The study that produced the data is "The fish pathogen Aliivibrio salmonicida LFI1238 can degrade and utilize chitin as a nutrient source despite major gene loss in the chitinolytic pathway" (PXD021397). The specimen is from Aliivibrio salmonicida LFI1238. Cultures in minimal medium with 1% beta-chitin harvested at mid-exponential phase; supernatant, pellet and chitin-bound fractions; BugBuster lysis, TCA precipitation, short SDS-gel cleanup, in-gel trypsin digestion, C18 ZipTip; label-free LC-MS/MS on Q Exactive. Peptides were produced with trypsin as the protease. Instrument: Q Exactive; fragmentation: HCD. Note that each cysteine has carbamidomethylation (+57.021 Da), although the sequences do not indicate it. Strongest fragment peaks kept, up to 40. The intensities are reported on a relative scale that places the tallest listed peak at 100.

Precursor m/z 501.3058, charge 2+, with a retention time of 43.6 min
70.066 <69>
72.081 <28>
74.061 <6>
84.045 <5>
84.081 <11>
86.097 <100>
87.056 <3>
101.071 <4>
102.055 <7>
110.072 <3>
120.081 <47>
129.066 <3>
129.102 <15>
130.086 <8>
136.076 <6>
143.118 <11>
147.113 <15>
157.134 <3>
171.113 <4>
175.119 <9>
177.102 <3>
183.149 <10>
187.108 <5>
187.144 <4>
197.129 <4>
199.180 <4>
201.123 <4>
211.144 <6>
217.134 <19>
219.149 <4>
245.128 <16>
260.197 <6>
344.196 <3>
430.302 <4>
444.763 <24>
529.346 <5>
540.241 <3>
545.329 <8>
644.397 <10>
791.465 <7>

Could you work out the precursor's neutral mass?
A neutral mass of 1000.597 Da follows from (m/z − 1.00728) × 2.

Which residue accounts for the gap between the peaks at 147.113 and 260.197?
The gap is 113.084, which matches leucine or isoleucine (L/I), residue mass 113.084.

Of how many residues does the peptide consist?
Peptide length = 9 residues.

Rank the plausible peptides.
IPFVN[Deamidated]GIIK
Conf.: 99%
Could also be: none found

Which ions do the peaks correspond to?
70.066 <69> imm. P
72.081 <28> imm. V
74.061 <6> none
84.045 <5> none
84.081 <11> imm. K-NH3
86.097 <100> imm. L/I
87.056 <3> none
101.071 <4> none
102.055 <7> none
110.072 <3> none
120.081 <47> imm. F
129.066 <3> none
129.102 <15> y1-H2O
130.086 <8> y1-NH3
136.076 <6> none
143.118 <11> internal-GI-CO
147.113 <15> y1
157.134 <3> none
171.113 <4> internal-GI
175.119 <9> none
177.102 <3> none
183.149 <10> a2
187.108 <5> none
187.144 <4> none
197.129 <4> none
199.180 <4> none
201.123 <4> none
211.144 <6> b2
217.134 <19> internal-PF-CO
219.149 <4> none
245.128 <16> internal-PF
260.197 <6> y2
344.196 <3> internal-PFV
430.302 <4> y4
444.763 <24> y8++
529.346 <5> none
540.241 <3> none
545.329 <8> y5
644.397 <10> y6
791.465 <7> y7

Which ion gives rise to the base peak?
m/z 86.097 is labelled imm. L/I, which refers to the immonium ion of leucine or isoleucine.

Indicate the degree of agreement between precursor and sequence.
By calculation the m/z is 501.3051, which means an error of +1.3 ppm.

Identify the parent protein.
AMP-binding acetyl-CoA synthetase (VSAL_I0631, B6ENH5), residues 295 to 303.

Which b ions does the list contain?
b2.